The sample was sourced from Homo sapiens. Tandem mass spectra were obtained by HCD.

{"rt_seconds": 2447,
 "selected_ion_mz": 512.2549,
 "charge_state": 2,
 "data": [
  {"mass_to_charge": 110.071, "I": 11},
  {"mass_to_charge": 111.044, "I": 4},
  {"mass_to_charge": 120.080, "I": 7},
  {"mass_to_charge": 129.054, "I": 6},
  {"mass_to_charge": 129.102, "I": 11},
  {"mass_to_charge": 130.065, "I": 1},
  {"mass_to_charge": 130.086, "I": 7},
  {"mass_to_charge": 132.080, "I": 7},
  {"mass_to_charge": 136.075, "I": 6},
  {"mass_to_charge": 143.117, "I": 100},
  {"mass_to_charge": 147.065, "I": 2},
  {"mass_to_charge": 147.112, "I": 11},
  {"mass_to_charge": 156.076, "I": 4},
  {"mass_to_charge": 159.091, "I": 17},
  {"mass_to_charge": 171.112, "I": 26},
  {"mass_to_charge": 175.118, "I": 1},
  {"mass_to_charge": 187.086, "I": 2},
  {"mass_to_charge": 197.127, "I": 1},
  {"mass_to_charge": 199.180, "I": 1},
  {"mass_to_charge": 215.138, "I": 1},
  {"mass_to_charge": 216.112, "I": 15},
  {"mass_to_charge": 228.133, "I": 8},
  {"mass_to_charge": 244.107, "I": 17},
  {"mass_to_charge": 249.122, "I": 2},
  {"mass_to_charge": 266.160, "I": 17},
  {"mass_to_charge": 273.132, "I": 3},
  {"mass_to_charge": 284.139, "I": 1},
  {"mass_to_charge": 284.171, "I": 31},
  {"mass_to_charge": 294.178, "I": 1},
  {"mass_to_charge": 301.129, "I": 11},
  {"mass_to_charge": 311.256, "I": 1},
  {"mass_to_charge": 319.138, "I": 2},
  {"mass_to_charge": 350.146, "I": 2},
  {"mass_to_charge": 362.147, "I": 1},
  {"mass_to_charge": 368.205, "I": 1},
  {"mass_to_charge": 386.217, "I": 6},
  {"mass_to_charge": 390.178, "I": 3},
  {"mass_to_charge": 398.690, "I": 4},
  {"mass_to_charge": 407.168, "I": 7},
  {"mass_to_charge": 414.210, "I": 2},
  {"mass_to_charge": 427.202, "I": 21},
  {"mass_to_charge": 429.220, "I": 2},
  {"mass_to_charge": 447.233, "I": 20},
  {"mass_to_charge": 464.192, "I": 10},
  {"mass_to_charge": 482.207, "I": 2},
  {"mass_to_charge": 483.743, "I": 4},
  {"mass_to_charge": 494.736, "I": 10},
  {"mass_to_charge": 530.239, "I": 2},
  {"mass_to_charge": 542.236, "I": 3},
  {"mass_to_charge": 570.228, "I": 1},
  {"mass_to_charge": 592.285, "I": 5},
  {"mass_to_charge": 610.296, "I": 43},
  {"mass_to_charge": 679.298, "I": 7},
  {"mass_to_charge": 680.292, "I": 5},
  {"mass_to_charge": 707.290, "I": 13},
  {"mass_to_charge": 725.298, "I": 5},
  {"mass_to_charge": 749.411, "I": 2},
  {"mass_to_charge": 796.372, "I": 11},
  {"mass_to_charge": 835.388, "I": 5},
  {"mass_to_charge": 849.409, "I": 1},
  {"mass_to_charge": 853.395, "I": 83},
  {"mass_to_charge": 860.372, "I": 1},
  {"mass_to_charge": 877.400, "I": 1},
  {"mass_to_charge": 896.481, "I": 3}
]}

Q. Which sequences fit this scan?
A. GLGWYYHK (99%)

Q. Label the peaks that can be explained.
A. imm H 110.071; y1-H2O 129.102; y1-NH3 130.086; imm Y 136.075; a2 143.117; y1 147.112; imm W 159.091; b2 171.112; int(GW-CO) 216.112; b3 228.133; int(GW) 244.107; y2-H2O 266.160; int(YH-CO) 273.132; y2 284.171; int(YH) 301.129; int(WY) 350.146; a4 386.217; y5-NH3^2+ 390.178; y5^2+ 398.690; int(GWY) 407.168; b4 414.210; y6^2+ 427.202; y3-H2O 429.220; y3 447.233; int(YYH) 464.192; y7^2+ 483.743; y4-H2O 592.285; y4 610.296; y5 796.372; y6 853.395; b7 877.400

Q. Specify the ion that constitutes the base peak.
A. The ion observed at m/z 143.117 is a2. It represents the first 2 residues (GL), charge 1+, minus CO.

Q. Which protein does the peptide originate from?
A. Protein sel-1 homolog 3 (SEL1L3, Q68CR1), residues 768 to 775.

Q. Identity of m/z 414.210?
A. mz=414.210; ion=b4; description=the first 4 residues (GLGW), charge 1+

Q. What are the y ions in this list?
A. y1, y2, y3, y4, y5, y6 and y7.